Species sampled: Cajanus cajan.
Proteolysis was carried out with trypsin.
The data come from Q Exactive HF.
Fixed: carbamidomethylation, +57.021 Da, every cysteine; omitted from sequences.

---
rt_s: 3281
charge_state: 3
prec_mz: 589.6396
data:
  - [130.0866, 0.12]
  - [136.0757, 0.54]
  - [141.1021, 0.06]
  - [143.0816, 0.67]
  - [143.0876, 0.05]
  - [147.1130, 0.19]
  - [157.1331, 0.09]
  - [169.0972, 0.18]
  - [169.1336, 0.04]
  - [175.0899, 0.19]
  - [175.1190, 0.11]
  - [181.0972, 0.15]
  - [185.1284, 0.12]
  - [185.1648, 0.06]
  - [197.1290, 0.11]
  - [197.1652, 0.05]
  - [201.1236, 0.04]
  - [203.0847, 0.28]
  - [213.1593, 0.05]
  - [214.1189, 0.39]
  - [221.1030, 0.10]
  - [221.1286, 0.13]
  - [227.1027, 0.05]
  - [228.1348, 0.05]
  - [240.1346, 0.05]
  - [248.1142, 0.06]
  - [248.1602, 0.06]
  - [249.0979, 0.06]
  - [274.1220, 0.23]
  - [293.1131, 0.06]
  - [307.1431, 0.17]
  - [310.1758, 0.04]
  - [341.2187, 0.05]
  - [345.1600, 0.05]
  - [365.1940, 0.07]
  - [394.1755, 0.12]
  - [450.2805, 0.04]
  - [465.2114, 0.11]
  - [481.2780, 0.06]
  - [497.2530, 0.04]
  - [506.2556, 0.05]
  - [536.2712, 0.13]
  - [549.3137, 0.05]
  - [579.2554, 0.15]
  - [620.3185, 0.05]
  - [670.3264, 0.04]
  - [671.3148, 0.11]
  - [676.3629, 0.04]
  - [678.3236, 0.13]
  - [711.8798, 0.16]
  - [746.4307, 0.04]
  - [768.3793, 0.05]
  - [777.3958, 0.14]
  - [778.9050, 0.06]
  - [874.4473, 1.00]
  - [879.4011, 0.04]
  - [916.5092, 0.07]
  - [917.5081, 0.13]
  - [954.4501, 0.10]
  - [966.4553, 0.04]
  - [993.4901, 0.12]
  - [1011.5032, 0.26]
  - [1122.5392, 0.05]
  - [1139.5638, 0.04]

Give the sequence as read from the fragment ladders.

Neutral mass 1765.897 Da (precursor m/z 589.6396, 3+).

y series, read from the C-terminus, starting from water plus a proton (19.018):
y1 147.1130: +128.0952 = K
y2 307.1431: +160.0301 = C(+57.02)
y3 394.1755: +87.0324 = S
y4 465.2114: +71.0359 = A
y5 579.2554: +114.0440 = N
y6 678.3236: +99.0682 = V
y7 777.3958: +99.0722 = V
y8 874.4473: +97.0515 = P
y9 1011.5032: +137.0559 = H
y10 1139.5638: +128.0606 = Q
Last y ion to MH+: 627.34 = a stretch that the mass alone does not identify

b ladder from the N-terminus, baseline proton = 1.007:
b2 143.0816: +142.0743 = tentatively A + A
b3 214.1189: +71.0373 = A
b4 345.1600: +131.0411 = M

From b 345.1600, y 1139.5638 and the neutral mass: 283.19 = a stretch that the mass alone does not identify

Result: (142.0743 Da)AM(283.19 Da)QHPVVNASCK, incomplete where a mass is shown.

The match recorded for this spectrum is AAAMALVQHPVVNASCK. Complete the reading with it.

142.0743 = AA (calculated 142.074)
283.19 = ALV (calculated 283.190)
The peptide's calculated mass is 1765.897 Da.

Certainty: confident, 99%
Ion assignments: 130.0866 y1-NH3, 143.0816 b2, 147.1130 y1, 157.1331 internal-AL-CO, 169.1336 internal-PV-CO, 175.0899 internal-AM-CO, 185.1284 internal-AL, 185.1648 internal-LV-CO, 197.1290 internal-PV, 203.0847 internal-AM, 213.1593 internal-LV, 214.1189 b3, 228.1348 internal-VQ, 274.1220 internal-AAM, 307.1431 y2, 341.2187 internal-LVQ, 345.1600 b4, 365.1940 internal-VQH, 394.1755 y3, 465.2114 y4, 481.2780 internal-PVVNA, 497.2530 y9-H2O^2, 506.2556 y9^2, 579.2554 y5, 676.3629 y12^2, 678.3236 y6, 711.8798 y13^2, 777.3958 y7, 874.4473 y8, 993.4901 y9-H2O, 1011.5032 y9, 1122.5392 y10-NH3, 1139.5638 y10